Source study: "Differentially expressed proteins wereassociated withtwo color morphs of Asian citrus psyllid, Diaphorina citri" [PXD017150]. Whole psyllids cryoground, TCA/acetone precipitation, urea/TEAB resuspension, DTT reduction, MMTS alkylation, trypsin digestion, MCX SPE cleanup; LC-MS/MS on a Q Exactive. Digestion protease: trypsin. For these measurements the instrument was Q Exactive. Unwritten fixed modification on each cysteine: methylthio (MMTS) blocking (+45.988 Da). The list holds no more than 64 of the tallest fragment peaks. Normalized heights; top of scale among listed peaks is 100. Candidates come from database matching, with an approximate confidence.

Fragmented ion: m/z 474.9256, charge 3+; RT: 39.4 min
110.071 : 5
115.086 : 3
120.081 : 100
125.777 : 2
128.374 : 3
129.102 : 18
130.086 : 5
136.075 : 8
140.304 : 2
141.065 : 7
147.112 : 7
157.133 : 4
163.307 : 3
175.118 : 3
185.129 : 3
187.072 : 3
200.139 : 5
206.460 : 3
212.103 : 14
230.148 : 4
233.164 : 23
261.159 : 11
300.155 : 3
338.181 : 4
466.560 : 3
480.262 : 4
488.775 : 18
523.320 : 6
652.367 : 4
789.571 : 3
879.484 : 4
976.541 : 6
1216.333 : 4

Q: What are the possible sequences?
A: FLADPNLEFTKK (prob. 0.99)

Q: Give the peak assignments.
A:
147.112 → y1
523.320 → y4
652.367 → y5
879.484 → y7
976.541 → y8
488.775 → y8++
261.159 → b2
129.102 → y1-H2O
130.086 → y1-NH3
480.262 → y8-NH3++
233.164 → a2
157.133 → internal-LA-CO
185.129 → internal-LA
187.072 → internal-AD
212.103 → internal-PN
230.148 → internal-TK
300.155 → internal-LAD
120.081 → imm. F

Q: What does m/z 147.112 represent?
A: m/z 147.112 = y1; the last residue (K), charge 1+.

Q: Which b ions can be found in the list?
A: b2.

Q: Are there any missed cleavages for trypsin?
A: No cut occurred after K11, so the count is 1.